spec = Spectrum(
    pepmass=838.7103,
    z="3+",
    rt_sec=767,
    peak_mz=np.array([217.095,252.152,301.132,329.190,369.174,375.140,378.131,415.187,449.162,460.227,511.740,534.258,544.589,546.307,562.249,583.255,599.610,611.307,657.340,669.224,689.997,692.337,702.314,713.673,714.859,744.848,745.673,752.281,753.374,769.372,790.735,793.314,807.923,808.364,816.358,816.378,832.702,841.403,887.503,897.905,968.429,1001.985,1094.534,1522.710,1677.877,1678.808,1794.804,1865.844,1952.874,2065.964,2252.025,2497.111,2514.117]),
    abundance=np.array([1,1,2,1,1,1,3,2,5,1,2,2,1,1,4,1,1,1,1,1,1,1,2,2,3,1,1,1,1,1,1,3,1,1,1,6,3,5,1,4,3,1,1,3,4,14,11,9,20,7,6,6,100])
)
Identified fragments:
2514.117 → prec
1952.874 → y(18)
1794.804 → y(16)
1865.844 → y(17)
2065.964 → y(19)
2252.025 → y(21)
816.378 → y(15)(2+)
449.162 → b(4)
897.905 → y(16)(2+)
562.249 → b(5)
832.702 → prec-H2O(3+)
378.131 → b(3)
968.429 → y(18)-NH3(2+)
702.314 → b(7)-H2O
534.258 → a(5)
611.307 → y(11)(2+)
Likeliest peptide: FDDALSAYGSHEGAASNKEEM[Oxidation]LR
Probability correct: 90%
Not ruled out: none
Explained intensity: 71%; Bond coverage: 8 of 22; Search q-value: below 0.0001; Protein: von Willebrand factor type A (Amuc_1777, B2UMN9); Location: 499-521; Taxon: Akkermansia muciniphila; Neutral mass: 2513.109 Da; Residues whose order the peaks leave open: F1-D2, G9-E12, G13-R23

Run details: Source species: Akkermansia muciniphila ATCC BAA-835. The proteins underwent trypsin digestion. Spectrometer: timsTOF Pro.